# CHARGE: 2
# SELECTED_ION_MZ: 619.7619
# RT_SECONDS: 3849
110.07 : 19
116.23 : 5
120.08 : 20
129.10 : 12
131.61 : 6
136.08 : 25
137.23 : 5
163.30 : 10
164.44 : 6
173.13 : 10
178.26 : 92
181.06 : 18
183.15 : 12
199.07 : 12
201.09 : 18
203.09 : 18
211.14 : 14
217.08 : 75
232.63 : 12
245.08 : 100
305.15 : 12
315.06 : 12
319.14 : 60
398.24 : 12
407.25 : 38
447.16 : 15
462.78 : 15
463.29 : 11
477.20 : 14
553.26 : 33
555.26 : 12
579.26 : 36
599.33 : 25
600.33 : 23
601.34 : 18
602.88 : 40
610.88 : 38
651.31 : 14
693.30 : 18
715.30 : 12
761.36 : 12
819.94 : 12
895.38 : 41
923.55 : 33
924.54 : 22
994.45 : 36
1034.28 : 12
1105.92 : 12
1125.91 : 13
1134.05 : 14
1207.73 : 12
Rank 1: DEVCVNPYHY (99%)
Mods: none
Molecular formula: C55H75N13O18S
Theoretical neutral mass: 1237.5074 Da
Matched intensity: 37%
Cleavages seen: 6 of 9
Stretches of unproven order: D1-E2, P7-Y8, H9-Y10
Peaks accounted for: b2 (245.08), a2 (217.08), y2 (319.14), y7 (895.38), y4 (579.26), y8 (994.45), immonium Y (136.08), immonium H (110.07), y5 (693.30), b4 (447.16)

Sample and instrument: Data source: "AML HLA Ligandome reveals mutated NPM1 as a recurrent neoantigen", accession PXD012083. The sample originates from Homo sapiens. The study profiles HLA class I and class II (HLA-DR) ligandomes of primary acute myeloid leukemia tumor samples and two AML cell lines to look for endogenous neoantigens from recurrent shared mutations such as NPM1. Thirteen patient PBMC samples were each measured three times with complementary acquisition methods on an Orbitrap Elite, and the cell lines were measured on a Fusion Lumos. Recorded for this sample: clinical group: acute myeloid leukemia; extract: HLA-bound peptides (immunoprecipitation). Enzyme field: none; sample not digested. The peptide ions were fragmented by HCD.